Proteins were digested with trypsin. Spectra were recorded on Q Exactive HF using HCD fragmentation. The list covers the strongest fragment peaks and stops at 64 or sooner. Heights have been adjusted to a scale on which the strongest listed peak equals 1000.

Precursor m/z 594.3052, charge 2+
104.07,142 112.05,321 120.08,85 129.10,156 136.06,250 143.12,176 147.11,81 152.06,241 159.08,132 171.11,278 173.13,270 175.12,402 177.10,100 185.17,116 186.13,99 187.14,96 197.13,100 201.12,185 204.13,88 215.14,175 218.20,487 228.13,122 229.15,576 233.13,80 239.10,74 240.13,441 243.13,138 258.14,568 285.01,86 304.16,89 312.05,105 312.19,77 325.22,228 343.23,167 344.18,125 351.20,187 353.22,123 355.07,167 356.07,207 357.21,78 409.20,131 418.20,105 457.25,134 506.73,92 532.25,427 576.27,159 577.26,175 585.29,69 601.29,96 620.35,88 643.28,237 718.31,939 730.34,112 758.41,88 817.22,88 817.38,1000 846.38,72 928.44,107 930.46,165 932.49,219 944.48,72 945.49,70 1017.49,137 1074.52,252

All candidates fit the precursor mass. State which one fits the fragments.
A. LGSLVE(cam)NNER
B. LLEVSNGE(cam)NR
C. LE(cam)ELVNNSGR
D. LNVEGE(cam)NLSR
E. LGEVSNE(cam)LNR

A, sequence LGSLVE(cam)NNER.

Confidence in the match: 0.90
Identified fragments: 143.12 a2, 171.11 b2, 173.13 SL-CO internal, 175.12 y1, 201.12 SL internal, 240.13 b3-H2O, 258.14 b3, 304.16 y2, 353.22 b4-H2O, 357.21 GSLV internal, 418.20 y3, 532.25 y4, 718.31 y5, 817.38 y6, 930.46 y7, 1017.49 y8, 1074.52 y9